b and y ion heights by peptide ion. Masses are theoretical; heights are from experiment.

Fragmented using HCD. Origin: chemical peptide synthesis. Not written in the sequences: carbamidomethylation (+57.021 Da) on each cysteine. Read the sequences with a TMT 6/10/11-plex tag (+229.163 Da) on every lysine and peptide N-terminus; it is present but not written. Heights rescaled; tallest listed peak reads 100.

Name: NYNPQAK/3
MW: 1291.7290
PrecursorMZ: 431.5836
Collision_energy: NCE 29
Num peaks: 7
336.716 89 y(4)++
376.276 35 y(1)
447.313 100 y(2)
507.276 99 b(2)
575.371 30 y(3)
621.319 57 b(3)
672.424 49 y(4)

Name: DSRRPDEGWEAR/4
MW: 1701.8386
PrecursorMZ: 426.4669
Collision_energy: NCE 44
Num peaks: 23
175.119 70 y(1)
246.156 84 y(2)
248.815 1 b(4)+++
281.166 1 b(5)+++
294.669 5 b(3)++
319.509 20 b(6)+++
345.197 100 b(1)
362.523 2 b(7)+++
372.719 1 b(4)++
375.199 35 y(3)
381.530 1 b(8)+++
421.246 3 b(5)++
432.229 2 b(2)
443.556 1 b(9)+++
453.557 5 y(11)+++
558.265 1 y(9)++
561.278 5 y(4)
571.791 2 b(8)++
588.330 2 b(3)
618.299 9 y(5)
747.342 6 y(6)
862.369 1 y(7)
959.422 1 y(8)

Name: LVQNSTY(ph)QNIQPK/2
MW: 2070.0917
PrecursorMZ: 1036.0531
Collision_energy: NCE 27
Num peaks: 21
343.254 11 b(1)
376.276 5 y(1)
442.323 16 b(2)
473.328 100 y(2)
570.381 9 b(3)
601.387 22 y(3)
684.424 8 b(4)
714.471 6 y(4)
771.456 4 b(5)
828.514 4 y(5)
872.504 3 b(6)
956.573 3 y(6)
1115.534 4 b(7)
1243.592 3 b(8)
1300.650 3 y(8)
1357.635 4 b(9)
1387.682 3 y(9)
1470.719 14 b(10)
1501.725 5 y(10)
1598.778 30 b(11)
1728.852 4 y(12)

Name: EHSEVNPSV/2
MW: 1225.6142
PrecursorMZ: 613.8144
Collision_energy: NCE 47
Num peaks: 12
118.086 4 y(1)
205.118 39 y(2)
302.171 42 y(3)
356.677 64 b(4)++
359.213 97 b(1)
406.211 7 b(5)++
463.232 5 b(6)++
496.272 100 b(2)
583.304 59 b(3)
712.346 91 b(4)
811.415 15 b(5)
925.458 15 b(6)

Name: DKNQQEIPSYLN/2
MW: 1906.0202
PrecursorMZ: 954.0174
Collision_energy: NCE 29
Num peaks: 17
133.061 2 y(1)
246.145 4 y(2)
345.197 6 b(1)
409.208 2 y(3)
593.293 27 y(5)
601.333 100 b(6)++
657.875 83 b(7)++
702.455 1 b(2)
706.401 7 b(8)++
749.917 15 b(9)++
816.498 2 b(3)
831.449 8 b(10)++
887.991 8 b(11)++
944.557 2 b(4)
1072.615 3 b(5)
1201.658 15 b(6)
1314.742 14 b(7)

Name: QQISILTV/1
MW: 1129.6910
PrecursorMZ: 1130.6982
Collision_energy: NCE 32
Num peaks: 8
219.134 1 y(2)
358.229 39 b(1)
486.287 82 b(2)
599.371 61 b(3)
686.403 100 b(4)
799.488 70 b(5)
912.572 58 b(6)
1013.619 20 b(7)

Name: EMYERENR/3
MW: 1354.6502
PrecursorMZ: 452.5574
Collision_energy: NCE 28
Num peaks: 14
175.119 65 y(1)
287.656 57 y(4)++
289.162 78 y(2)
352.178 4 y(5)++
359.213 61 b(1)
418.204 35 y(3)
433.709 4 y(6)++
469.734 35 b(5)++
490.253 100 b(2)
499.230 48 y(7)++
534.255 57 b(6)++
591.277 52 b(7)++
653.317 57 b(3)
782.359 26 b(4)

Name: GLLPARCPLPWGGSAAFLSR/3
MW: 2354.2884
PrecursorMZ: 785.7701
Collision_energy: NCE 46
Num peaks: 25
175.119 39 y(1)
262.151 8 y(2)
287.192 33 b(1)
375.235 6 y(3)
400.276 75 b(2)
419.279 16 b(6)++
499.294 9 b(7)++
513.360 100 b(3)
522.303 3 y(4)
547.821 4 b(8)++
593.341 6 y(5)
604.363 15 b(9)++
610.413 5 b(4)
652.889 3 b(10)++
664.378 6 y(6)
681.450 11 b(5)
745.929 3 b(11)++
802.950 8 b(13)++
808.431 8 y(8)
846.466 7 b(14)++
865.453 16 y(9)
881.985 5 b(15)++
1051.532 9 y(10)
1148.585 20 y(11)
1358.722 6 y(13)